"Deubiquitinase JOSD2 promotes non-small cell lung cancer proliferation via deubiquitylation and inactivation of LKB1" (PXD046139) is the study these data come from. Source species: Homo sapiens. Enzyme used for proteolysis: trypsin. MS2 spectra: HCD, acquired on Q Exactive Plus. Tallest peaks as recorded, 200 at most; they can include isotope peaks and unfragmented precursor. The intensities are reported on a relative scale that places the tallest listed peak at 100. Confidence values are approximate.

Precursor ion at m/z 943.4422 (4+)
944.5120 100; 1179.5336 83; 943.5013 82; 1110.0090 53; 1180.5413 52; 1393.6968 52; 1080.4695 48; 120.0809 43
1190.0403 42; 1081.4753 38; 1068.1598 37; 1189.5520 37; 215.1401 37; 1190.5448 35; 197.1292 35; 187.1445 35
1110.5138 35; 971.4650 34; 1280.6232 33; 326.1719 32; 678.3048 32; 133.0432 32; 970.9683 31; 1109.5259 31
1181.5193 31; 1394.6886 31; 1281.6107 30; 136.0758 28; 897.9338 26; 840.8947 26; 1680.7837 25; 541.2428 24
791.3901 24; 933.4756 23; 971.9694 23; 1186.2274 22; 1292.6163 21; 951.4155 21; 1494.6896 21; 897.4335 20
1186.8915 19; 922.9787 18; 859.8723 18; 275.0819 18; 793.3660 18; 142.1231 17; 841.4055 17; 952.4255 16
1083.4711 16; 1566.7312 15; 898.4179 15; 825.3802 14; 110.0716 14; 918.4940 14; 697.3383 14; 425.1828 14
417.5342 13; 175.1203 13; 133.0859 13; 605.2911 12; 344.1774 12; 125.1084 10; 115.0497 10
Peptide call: ITELNPHLMC(cam)ALC(cam)GGYFIDATTIVEC(cam)LHSFC(cam)K
Confidence in the match: very high, 99%
Modifications: carbamidomethylation on C10, carbamidomethylation on C13, carbamidomethylation on C26 and carbamidomethylation on C31; Elemental formula: C165H256N42O49S5; Calculated monoisotopic mass: 3769.7435 Da; Precursor error: -1.0 ppm; Intensity explained: 66%; Taxon: Homo sapiens; Neutral mass: 3769.740 Da; Order taken from the database: I1-T2, L4-L8, M9-C10, G14-Y16, D19-A20, S29-K32
Peak labels: y4 (541.2428) | y5 (678.3048) | y6 (791.3901) | y7 (951.4155) | y8 (1080.4695) | y9 (1179.5336) | y10 (1292.6163) | y12 (1494.6896) | y14 (1680.7837) | y14++ (840.8947) | y15++ (897.4335) | y16++ (970.9683) | y19++ (1109.5259) | y20+++ (793.3660) | y22++ (1281.6107) | y30+++ (1186.2274) | b2 (215.1401) | b3 (344.1774) | b8 (918.4940) | b10++ (605.2911) | b11 (1280.6232) | b12 (1393.6968) | b12++ (697.3383) | b21++ (1189.5520) | b2-H2O (197.1292) | b3-H2O (326.1719) | b15-H2O++ (825.3802) | a2 (187.1445) | internal GG (115.0497) | internal C(cam)GG (275.0819) | internal GGYF (425.1828) | Imm-H (110.0716) | Imm-F (120.0809) | Imm-C(cam) (133.0432) | Imm-Y (136.0758) | y15++ 13C (897.9338) | y7 13C (952.4255) | y16++ 13C (971.4650) | y16++ 13C2 (971.9694) | y8 13C (1081.4753) | y9 13C (1180.5413) | b12 13C (1394.6886)